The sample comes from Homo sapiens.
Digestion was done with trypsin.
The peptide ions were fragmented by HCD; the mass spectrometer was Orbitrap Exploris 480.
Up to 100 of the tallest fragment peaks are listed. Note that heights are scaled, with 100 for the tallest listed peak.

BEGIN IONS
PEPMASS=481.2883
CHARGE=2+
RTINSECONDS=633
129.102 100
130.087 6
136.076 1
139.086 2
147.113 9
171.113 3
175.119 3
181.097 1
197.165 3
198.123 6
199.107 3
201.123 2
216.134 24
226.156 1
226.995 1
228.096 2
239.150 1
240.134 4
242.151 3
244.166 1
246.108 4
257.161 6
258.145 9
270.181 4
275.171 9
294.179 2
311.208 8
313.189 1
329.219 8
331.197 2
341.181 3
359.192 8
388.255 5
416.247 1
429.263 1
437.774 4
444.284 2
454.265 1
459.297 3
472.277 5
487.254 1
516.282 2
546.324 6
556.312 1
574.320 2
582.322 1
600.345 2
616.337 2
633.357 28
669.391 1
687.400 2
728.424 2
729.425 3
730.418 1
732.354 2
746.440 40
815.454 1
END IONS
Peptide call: SKLSSALQK [99%]
PTMs: none
Elemental formula: C41H76N12O14
Mass error: +1.7 ppm
Share of listed intensity explained: 87%
Bonds covered: 8 of 8
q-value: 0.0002
Precursor neutral mass: 960.562 Da
Labelled peaks: {"y1-H2O": 129.102, "y7": 746.440, "y6": 633.357, "b2": 216.134, "y2": 275.171, "y2-NH3": 258.145, "y1": 147.113, "b3-H2O": 311.208, "b3": 329.219, "int(LSSA)": 359.192, "y1-NH3": 130.087, "b2-H2O": 198.123, "y5": 546.324, "y2-H2O": 257.161, "y3": 388.255, "prec-H2O++": 472.277, "y8++": 437.774, "int(SSA)": 246.108, "int(LQ)": 242.151, "y4": 459.297, "b2-NH3": 199.107, "b6": 574.320, "int(SSA-H2O)": 228.096, "y7-H2O": 728.424, "int(LS)": 201.123, "y6-NH3": 616.337, "b7": 687.400, "int(ALQ)": 313.189, "b6-H2O": 556.312, "y8-NH3++": 429.263, "b4": 416.247, "b8": 815.454, "b7-H2O": 669.391}